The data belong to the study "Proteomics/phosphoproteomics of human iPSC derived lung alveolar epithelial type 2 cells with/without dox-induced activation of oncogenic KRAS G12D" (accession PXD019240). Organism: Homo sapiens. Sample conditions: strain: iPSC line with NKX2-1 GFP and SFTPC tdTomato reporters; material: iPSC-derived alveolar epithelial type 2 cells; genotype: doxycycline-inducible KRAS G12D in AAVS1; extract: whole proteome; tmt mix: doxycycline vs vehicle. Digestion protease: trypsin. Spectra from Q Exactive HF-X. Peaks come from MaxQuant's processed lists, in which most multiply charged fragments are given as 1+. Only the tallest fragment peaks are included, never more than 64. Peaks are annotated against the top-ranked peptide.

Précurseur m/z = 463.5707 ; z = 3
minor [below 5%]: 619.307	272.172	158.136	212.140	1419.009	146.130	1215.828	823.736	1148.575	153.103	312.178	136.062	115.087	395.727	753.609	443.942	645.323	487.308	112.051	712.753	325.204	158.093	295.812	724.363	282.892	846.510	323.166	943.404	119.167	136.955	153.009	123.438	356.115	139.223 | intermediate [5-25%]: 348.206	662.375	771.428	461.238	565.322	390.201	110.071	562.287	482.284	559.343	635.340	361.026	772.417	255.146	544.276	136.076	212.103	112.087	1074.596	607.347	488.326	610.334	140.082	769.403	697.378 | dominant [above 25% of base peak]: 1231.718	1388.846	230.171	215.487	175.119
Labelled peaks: 230.171: tag ion, 175.119: y1, 662.375: y6-CH4SO, 461.238: b2, 565.322: y5-CH4SO, 390.201: b1, 110.071: imm H, 562.287: b3, 482.284: y4, 544.276: b3-H2O, 112.087: imm R-NH3, 312.178: y2, 645.323: b4-H2O, 158.093: y1-NH3
Candidate peptides:
- [TMT6plex]-C[Carbamidomethyl]ATTPM[Oxidation]AVHR (near certain)
Modifications: a TMT 6/10/11-plex tag on the N-terminus, carbamidomethylation on C1 and oxidation on M6; Calculated mass: 1387.6903 Da; Protein match: E3 ubiquitin-protein ligase UBR5 (UBR5, O95071); Position in protein: 2267-2276; Measured neutral mass: 1387.690 Da; Order not fixed by the main ion series: T4-M6, A7-V8